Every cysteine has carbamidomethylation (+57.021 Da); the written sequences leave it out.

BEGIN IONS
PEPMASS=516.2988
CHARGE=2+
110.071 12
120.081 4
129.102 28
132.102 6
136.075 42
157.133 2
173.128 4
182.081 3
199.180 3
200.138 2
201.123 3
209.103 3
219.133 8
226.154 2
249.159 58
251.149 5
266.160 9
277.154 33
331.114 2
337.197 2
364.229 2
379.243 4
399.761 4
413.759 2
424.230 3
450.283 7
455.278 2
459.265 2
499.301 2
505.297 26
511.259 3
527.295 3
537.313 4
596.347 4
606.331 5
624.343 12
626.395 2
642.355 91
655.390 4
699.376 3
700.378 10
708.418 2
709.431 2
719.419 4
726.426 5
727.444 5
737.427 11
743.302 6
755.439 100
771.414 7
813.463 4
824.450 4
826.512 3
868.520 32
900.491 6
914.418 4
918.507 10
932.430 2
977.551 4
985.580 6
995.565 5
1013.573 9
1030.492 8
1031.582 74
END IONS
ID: YLIHKASSL (99%)
Formula: C48H78N12O13 | Share of listed intensity explained: 77% | Bonds covered: 8 of 8 | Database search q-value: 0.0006 | Measured neutral mass: 1030.583 Da
Interpreted peaks: 132.10 = y1, 219.13 = y2, 505.30 = y5, 642.36 = y6, 755.44 = y7, 868.52 = y8, 277.15 = b2, 527.30 = b4, 655.39 = b5, 726.43 = b6, 813.46 = b7, 900.49 = b8, 201.12 = y2-H2O, 624.34 = y6-H2O, 737.43 = y7-H2O, 708.42 = b6-H2O, 249.16 = a2, 499.30 = a4, 1031.58 = precursor, 200.14 = int KA, 251.15 = int IH, 266.16 = int HK, 337.20 = int HKA, 379.24 = int IHK, 424.23 = int HKAS, 450.28 = int IHKA, 110.07 = Imm-H, 136.08 = Imm-Y

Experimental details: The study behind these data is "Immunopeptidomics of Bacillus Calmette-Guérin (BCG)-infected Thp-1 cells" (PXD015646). Experimental condition: organism: Homo sapiens infected with Mycobacterium bovis BCG; strain: THP-1; material: macrophage-like cells (PMA-differentiated); treatment: infection with BCG-GFP; extract: HLA class I-bound peptides (W6/32 immunoprecipitation); fraction: pooled even HPLC fractions. The spectra come from peptides that were not subjected to protease digestion. Acquired on Orbitrap Fusion Lumos.